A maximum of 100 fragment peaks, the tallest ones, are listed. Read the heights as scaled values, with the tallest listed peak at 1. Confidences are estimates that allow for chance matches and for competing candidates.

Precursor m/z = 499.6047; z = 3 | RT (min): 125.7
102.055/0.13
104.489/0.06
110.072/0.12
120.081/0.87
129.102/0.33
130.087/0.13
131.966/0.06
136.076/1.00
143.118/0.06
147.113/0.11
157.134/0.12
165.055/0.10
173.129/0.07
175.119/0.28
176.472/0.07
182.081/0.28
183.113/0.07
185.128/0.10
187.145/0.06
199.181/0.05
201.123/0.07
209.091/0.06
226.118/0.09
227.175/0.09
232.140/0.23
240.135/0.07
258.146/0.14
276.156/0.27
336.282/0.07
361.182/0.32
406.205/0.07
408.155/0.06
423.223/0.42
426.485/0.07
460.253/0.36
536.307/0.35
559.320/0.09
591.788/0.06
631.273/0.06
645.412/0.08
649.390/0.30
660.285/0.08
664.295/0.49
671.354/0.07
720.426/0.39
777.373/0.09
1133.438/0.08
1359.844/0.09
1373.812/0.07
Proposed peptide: NKEEYLALIFEK (confidence 99%)
Mods: none | Chemical formula: C70H109N15O21 | Intensity explained: 62% | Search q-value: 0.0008 | Neutral mass: 1495.792 Da
Peak annotations:
| m/z | ion |
|---|---|
| 136.08 | Y immonium |
| 120.08 | F immonium |
| 664.30 | b5 |
| 423.22 | y3 |
| 720.43 | y6 |
| 536.31 | y4 |
| 129.10 | y1-H2O |
| 649.39 | y5 |
| 276.16 | y2 |
| 258.15 | y2-H2O |
| 130.09 | y1-NH3 |
| 102.06 | E immonium |
| 157.13 | internal LA-CO |
| 147.11 | y1 |
| 185.13 | internal LA |
| 226.12 | b2-NH3 |
| 227.18 | internal LI |
| 777.37 | b6 |
| 199.18 | internal LI-CO |

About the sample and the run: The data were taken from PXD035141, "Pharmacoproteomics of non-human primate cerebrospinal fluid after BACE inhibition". Taxonomy: Macaca mulatta. Sample conditions: material: cerebrospinal fluid. Digestion protease: trypsin. The spectra come from Q Exactive, and fragmentation was by HCD.